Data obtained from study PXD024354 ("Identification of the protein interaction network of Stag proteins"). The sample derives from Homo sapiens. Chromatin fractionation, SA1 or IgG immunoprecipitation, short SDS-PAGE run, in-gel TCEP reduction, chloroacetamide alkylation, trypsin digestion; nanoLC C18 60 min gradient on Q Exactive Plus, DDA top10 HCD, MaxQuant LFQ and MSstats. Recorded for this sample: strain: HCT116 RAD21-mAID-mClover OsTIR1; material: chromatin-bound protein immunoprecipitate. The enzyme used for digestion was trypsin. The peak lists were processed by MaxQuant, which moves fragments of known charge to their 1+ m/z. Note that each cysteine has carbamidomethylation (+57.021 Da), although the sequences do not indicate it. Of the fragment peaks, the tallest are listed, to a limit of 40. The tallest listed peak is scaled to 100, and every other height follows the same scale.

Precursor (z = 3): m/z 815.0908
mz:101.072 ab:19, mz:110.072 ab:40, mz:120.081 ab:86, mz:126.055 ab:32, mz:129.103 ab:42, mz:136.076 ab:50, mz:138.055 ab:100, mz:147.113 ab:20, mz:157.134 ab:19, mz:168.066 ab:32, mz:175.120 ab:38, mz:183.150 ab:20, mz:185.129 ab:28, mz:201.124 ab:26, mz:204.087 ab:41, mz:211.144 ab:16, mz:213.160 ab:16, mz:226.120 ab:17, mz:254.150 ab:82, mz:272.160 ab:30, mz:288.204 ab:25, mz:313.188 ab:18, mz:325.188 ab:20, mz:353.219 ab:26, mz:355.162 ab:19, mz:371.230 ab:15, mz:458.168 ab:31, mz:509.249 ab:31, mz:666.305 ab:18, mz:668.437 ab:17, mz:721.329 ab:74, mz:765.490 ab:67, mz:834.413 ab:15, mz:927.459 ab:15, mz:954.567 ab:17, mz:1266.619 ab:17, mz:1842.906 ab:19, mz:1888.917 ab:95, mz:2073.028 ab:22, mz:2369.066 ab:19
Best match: ASLVALPEQTASEEETPPPLLTK + a sodium ion in place of a proton (+21.982 Da) (site open), low, 40%; alternatively none of these, low, 60%
Measured neutral mass: 2442.251 Da
Ion assignments:
mz,ion
147.113,y1
668.437,y6
765.490,y7
1888.917,y17
2073.028,y19
272.160,b3
371.230,b4
129.103,y1-H2O
254.150,b3-H2O
353.219,b4-H2O
355.162,internal PEQ
101.072,Imm-Q